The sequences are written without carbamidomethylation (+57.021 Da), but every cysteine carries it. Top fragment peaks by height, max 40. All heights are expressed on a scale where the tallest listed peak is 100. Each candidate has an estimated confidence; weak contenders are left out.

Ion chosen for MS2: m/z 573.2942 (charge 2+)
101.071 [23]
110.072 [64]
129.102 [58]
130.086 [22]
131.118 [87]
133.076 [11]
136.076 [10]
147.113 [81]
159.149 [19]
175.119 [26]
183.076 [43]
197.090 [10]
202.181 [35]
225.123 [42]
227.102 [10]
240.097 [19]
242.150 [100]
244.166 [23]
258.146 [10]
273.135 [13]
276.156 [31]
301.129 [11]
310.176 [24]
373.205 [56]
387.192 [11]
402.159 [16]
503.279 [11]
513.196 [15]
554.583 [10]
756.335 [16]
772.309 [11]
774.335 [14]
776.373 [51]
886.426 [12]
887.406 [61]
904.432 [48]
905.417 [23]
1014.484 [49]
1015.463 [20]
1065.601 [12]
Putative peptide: LQQSADQVEK
Certainty: 99%
Modifications: none | Chemical formula: C47H80N14O19 | Error: +1.2 ppm | Explained intensity: 53% | Source protein: Envoplakin (evplb, A0AC58J0P1) | Species: Danio rerio | Observed mass: 1144.574 Da | Order taken from the database: L1-Q2, S4-D6, Q7-V8
Ions assigned:
101.071,immonium Q
129.102,y1-H2O+
130.086,y1-NH3+
147.113,y1+
225.123,b2-NH3+
242.150,b2+
258.146,y2-H2O+
276.156,y2+
402.159,int. QSAD
503.279,y4+
776.373,y7+
886.426,y8-H2O+
887.406,y8-NH3+
904.432,y8+
1014.484,y9-H2O+
1015.463,y9-NH3+

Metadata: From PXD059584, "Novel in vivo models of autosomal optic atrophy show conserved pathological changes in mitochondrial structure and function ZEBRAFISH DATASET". Species: Danio rerio. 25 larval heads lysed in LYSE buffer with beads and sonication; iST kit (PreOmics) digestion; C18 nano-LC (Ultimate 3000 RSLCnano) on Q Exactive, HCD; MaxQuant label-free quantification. Experimental condition: material: larval heads. Proteins were subjected to digestion with trypsin. MS used: Q Exactive. Fragment peaks have been charge-reduced to 1+ wherever their charge could be determined.